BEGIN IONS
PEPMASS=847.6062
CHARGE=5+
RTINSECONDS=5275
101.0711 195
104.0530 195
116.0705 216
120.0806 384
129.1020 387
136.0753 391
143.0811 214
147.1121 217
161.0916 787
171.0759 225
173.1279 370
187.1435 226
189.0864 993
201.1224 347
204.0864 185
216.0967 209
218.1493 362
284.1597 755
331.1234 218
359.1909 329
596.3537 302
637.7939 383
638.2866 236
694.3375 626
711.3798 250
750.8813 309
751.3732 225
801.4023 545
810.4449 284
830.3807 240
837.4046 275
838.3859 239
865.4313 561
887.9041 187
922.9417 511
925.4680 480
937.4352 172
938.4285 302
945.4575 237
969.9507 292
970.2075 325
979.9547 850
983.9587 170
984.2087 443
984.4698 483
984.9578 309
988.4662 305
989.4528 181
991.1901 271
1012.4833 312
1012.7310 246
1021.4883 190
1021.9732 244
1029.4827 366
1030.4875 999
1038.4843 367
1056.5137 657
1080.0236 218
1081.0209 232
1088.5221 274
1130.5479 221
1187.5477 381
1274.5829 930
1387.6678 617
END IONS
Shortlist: {"TSLGPN[Deamidated]GLDKMMVDKDGDVTVTNDGATILSMMDVDHQIAK": "99%"}
PTMs: deamidation on N6 | Elemental formula: C176H293N47O65S4 | Theoretical neutral mass: 4232.9949 Da | Share of listed intensity explained: 68% | Protein's organism: Homo sapiens | Observed mass: 4232.995 Da | Order not fixed by the main ion series: T1-S2, L3-G4, P5-D18, G25-A26, H36-I38
Peak labels: 147.11 (y1 +K), 218.15 (y2 +A), 596.35 (y5 +HQI), 711.38 (y6 +D), 810.44 (y7 +V), 925.47 (y8 +D), 1056.51 (y9 +M), 1187.55 (y10 +M), 1274.58 (y11 +S), 637.79 (y11++), 1387.67 (y12 +L), 694.34 (y12++), 750.88 (y13++ +I), 801.40 (y14++ +T), 865.43 (y16++ +GA), 922.94 (y17++ +D), 979.95 (y18++ +N), 1030.49 (y19++ +T), 1080.02 (y20++ +V), 1130.55 (y21++ +T), 189.09 (b2 +TS), 359.19 (b4 +LG), 938.43 (b18++), 1038.48 (b20++ +VT), 129.10 (y1-H2O), 201.12 (y2-NH3), 1021.49 (y19-H2O++), 1021.97 (y19-NH3++), 171.08 (b2-H2O), 284.16 (b3-H2O), 838.39 (b9-H2O), 1029.48 (b20-H2O++), 161.09 (a2), 216.10 (internal TN), 331.12 (internal TND), 101.07 (Imm-Q), 104.05 (Imm-M)

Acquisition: Organism of origin: Homo sapiens. Conditions of this sample: extract: whole proteome; method: triplex SILAC (light/medium/heavy), basic reversed-phase fractionation, Q Exactive; silac mix: light lenalidomide 1 uM, medium lenalidomide 10 uM, heavy DMSO; fraction: 10. Digest: trypsin. The spectra were recorded with HCD fragmentation.